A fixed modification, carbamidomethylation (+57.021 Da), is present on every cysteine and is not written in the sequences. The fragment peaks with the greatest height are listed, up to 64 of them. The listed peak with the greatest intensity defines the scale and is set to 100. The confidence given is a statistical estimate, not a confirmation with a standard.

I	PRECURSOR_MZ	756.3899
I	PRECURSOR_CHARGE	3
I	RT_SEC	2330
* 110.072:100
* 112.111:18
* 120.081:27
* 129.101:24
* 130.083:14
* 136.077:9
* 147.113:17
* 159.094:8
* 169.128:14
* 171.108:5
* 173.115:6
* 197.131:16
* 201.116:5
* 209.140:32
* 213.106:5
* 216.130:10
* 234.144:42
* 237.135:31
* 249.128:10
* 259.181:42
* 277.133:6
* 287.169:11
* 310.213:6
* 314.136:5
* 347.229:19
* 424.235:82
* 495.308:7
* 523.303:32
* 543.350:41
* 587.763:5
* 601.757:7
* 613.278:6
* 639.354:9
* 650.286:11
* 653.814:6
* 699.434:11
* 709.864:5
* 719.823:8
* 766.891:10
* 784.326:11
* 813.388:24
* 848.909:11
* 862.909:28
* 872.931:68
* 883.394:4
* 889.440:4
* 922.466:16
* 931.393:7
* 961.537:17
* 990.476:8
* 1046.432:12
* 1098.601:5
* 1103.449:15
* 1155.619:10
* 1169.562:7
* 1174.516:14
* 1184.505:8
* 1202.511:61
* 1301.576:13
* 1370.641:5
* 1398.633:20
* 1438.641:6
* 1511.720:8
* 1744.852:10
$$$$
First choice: (+26)-FLHVPDTFEGHFDGVPVISK [0.80] / anything else [0.20]
Neutral mass: 2266.148 Da
What each peak is: 110.072 [H immonium], 120.081 [F immonium], 129.101 [y1-H2O], 147.113 [y1], 209.140 [internal HV-CO], 234.144 [y2], 237.135 [internal HV], 259.181 [a2], 310.213 [internal PVI], 314.136 [internal PDT], 347.229 [y3], 424.235 [b3], 495.308 [a4], 523.303 [b4], 543.350 [y5], 653.814 [b11^2+], 699.434 [y7], 766.891 [y14^2+], 862.909 [b15^2+], 872.931 [y16^2+], 922.466 [y17^2+], 961.537 [y9], 1098.601 [y10], 1155.619 [y11], 1169.562 [b10], 1744.852 [y16]

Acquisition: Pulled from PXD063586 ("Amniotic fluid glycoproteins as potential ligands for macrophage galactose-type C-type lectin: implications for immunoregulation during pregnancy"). Sample: Homo sapiens. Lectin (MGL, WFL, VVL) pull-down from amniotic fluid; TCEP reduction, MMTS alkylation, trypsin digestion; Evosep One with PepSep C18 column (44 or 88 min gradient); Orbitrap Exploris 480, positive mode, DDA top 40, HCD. Sample details: material: amniotic fluid. Digested with trypsin. Spectrometer: Orbitrap Exploris 480.